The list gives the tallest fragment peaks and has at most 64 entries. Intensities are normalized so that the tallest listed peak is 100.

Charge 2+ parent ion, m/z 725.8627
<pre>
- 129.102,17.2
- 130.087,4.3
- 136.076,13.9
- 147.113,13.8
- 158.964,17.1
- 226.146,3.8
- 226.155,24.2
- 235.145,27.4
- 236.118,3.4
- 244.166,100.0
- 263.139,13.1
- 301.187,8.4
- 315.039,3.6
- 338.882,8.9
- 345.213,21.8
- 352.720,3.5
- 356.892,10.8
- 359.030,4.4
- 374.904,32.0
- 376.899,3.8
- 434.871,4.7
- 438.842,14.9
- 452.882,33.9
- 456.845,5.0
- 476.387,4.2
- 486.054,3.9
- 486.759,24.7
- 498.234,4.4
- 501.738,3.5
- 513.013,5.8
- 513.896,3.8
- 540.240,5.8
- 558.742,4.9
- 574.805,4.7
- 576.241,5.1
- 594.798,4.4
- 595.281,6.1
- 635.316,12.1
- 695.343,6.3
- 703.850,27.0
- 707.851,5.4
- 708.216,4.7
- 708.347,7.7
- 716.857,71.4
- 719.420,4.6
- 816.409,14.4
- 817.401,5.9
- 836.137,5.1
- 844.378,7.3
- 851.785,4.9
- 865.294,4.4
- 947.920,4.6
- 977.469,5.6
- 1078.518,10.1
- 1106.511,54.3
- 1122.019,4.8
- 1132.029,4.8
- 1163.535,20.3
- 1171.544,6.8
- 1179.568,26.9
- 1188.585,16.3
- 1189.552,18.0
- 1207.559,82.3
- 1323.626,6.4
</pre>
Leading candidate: YVTDRPSTGETPK
Reliability: almost certain, 99%
Modifications: none | Chemical formula: C62H99N17O23 | Precursor mass error: +0.6 ppm | Intensity explained: 63% | Neutral mass: 1449.711 Da | Order not fixed by the main ion series: Y1-V2, T3-D4, P6-G9
Peaks accounted for: 147.113 y1, 244.166 y2, 345.213 y3, 816.409 y8, 486.759 y9^2+, 1188.585 y11, 594.798 y11^2+, 263.139 b2, 635.316 b5, 977.469 b9, 1106.511 b10, 1207.559 b11, 129.102 y1-H2O, 130.087 y1-NH3, 226.155 y2-H2O, 1189.552 b11-H2O, 595.281 b11-H2O^2+, 235.145 a2, 1078.518 a10, 1179.568 a11, 716.857 parent-H2O^2+, 136.076 Y immonium

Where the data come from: enzyme=trypsin. Instrument = Q Exactive HF.